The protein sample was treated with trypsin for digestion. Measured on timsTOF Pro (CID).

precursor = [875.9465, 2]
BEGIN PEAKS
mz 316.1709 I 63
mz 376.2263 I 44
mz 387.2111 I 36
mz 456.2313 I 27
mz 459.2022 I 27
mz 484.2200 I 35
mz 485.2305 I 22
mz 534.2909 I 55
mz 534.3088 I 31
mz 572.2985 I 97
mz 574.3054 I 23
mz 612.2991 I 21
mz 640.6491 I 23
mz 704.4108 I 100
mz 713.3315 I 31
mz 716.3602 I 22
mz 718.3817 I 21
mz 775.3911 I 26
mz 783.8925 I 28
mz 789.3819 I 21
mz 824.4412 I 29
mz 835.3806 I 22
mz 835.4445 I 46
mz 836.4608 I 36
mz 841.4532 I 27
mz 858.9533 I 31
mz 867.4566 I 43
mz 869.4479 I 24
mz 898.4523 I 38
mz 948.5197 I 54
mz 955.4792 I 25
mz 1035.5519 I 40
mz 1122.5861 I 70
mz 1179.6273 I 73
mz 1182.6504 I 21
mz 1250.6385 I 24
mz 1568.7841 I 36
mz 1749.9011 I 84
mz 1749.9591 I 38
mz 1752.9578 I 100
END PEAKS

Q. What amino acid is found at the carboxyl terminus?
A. K, that is, lysine.

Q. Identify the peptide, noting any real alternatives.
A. AIMANAGSSLMGIGTATGK [99%]

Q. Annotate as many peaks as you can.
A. 316.17 = b3, 376.23 = y4, 387.21 = b4, 484.22 = b5-NH3, 534.29 = y6, 572.30 = b6, 704.41 = y8, 718.38 = y16 2+, 775.39 = y17-NH3 2+, 783.89 = y17 2+, 835.44 = y9, 898.45 = b10-H2O, 948.52 = y10, 1035.55 = y11, 1122.59 = y12, 1179.63 = y13, 1250.64 = y14

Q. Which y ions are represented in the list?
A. y4, y6, y8, y9, y10, y11, y12, y13, y14, y16 and y17.

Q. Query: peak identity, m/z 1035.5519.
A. m/z 1035.5519: y11, the last 11 residues (SLMGIGTATGK), charge 1+.

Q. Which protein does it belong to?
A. Cell division protein FtsZ homolog 2-1, chloroplastic (FTSZ2-1, O82533), residues 325 to 343 (other genes whose proteins hold it: 5).

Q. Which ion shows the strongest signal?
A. The peak at m/z 704.4108 comes from y8, that is, the last 8 residues (GIGTATGK), charge 1+.